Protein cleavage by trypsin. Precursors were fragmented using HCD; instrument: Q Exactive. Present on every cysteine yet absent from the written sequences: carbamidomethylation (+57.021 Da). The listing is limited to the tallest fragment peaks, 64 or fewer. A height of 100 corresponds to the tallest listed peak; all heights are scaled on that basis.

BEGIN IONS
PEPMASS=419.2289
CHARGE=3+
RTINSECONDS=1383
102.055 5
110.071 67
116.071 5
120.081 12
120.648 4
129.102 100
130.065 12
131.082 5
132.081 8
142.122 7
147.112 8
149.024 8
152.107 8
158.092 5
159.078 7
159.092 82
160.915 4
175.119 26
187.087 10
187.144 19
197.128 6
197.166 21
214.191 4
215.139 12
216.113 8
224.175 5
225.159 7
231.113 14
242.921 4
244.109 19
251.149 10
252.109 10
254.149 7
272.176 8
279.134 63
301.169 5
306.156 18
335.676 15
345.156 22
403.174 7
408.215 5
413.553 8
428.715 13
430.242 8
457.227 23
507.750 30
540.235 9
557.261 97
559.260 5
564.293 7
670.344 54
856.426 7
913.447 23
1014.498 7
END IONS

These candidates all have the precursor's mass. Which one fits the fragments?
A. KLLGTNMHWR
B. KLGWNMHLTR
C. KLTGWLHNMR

Candidate C.

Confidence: almost certain
Annotated peaks: [(557.261, "y4"), (159.092, "imm. W"), (110.071, "imm. H"), (279.134, "y4²⁺"), (670.344, "y5"), (507.750, "y8²⁺"), (175.119, "y1"), (913.447, "y7"), (457.227, "y7²⁺"), (345.156, "internal-TGW"), (187.144, "internal-LT-CO"), (244.109, "internal-GW"), (306.156, "y2"), (335.676, "y5²⁺"), (428.715, "y6²⁺"), (215.139, "internal-LT"), (252.109, "internal-HN"), (251.149, "internal-LH"), (540.235, "y4-NH3"), (413.553, "precursor-NH3³⁺"), (216.113, "internal-GW-CO"), (564.293, "y9²⁺"), (1014.498, "y8"), (225.159, "b2-NH3"), (856.426, "y6"), (403.174, "y3-NH3"), (159.078, "internal-TG"), (197.128, "internal-LT-H2O"), (224.175, "b2-H2O"), (131.082, "internal-TG-CO"), (158.092, "y1-NH3"), (214.191, "a2")]